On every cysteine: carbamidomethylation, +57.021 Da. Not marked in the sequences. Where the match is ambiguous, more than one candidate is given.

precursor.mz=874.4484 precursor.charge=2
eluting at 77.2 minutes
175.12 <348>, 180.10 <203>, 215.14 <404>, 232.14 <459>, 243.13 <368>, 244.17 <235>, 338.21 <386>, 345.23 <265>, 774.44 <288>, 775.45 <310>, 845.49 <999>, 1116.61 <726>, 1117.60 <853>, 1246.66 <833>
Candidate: ELLM(+15.99)EGDVASAATVLGR (good)
Modified residues: oxidation on M4
Error: +0.0 ppm
Matched intensity: 76%
Backbone bonds with an ion: 7 of 16
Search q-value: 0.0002
Residues the ladder does not order: E1-L2, L3-E5, G6-V8, S10-V14
Explained peaks: 175.12 y1, 215.14 a2, 232.14 y2, 243.13 b2, 338.21 b3-H2O, 345.23 y3, 774.44 y8, 845.49 y9, 1116.61 y12, 1117.60 y12 13C

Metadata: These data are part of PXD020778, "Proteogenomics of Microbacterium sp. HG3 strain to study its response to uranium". The analysed material came from Microbacterium sp. The sample: strain: HG3. The peptides come from proteins digested with trypsin. The mass spectrometer used for acquisition was Q Exactive HF.